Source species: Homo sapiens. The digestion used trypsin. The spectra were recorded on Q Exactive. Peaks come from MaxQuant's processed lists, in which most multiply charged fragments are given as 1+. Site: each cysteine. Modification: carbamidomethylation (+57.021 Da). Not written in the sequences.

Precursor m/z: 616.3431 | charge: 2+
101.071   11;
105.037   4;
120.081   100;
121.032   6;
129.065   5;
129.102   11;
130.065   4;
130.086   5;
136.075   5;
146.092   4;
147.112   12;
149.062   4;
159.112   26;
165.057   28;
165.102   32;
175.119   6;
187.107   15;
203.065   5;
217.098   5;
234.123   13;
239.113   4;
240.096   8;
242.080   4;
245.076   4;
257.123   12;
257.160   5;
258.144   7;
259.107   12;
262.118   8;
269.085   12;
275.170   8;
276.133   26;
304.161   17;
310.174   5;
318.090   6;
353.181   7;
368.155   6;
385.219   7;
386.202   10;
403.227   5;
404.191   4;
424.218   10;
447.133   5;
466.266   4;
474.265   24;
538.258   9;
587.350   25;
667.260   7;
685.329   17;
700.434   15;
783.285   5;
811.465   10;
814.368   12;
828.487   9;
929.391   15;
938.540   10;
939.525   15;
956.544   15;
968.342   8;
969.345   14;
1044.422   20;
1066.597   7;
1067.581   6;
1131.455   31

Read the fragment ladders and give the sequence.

A precursor at m/z 616.3431 with charge 2+ means a neutral mass of 1230.672 Da.

Reading the y ions from the C-terminus, with water plus a proton (19.018) as the start:
y1 147.112: +128.094 = K
y2 275.170: +128.058 = Q
y3 403.227: +128.057 = Q
y4 474.265: +71.038 = A
y5 587.350: +113.085 = L/I
y6 700.434: +113.084 = L/I
y7 828.487: +128.053 = Q
y8 956.544: +128.057 = Q
Intact peptide (MH+) less the final y ion: 275.13 = maybe F + Q, or K + M(+15.99); order not shown

Stepping through the b ions from the N-terminus, beginning from a proton (1.007):
b2 276.133: +275.126 = maybe F + Q, or K + M(+15.99); order not shown
b3 404.191: +128.058 = Q

Together the steps give {275.126}QQLLAQQK, with each open stretch written as its mass. L is written for L/I.

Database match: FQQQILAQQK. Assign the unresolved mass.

FQ weighs 275.127, for the gap of 275.126.
Its calculated mass is 1230.672 Da, and the precursor gives 1230.672.

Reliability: secure
Marked peaks: 147.112 -> y1+ | 275.170 -> y2+ | 403.227 -> y3+ | 474.265 -> y4+ | 587.350 -> y5+ | 700.434 -> y6+ | 828.487 -> y7+ | 956.544 -> y8+ | 276.133 -> b2+ | 404.191 -> b3+ | 129.102 -> y1-H2O+ | 130.086 -> y1-NH3+ | 257.160 -> y2-H2O+ | 258.144 -> y2-NH3+ | 385.219 -> y3-H2O+ | 386.202 -> y3-NH3+ | 811.465 -> y7-NH3+ | 939.525 -> y8-NH3+ | 259.107 -> b2-NH3+ | 101.071 -> Q immonium | 120.081 -> F immonium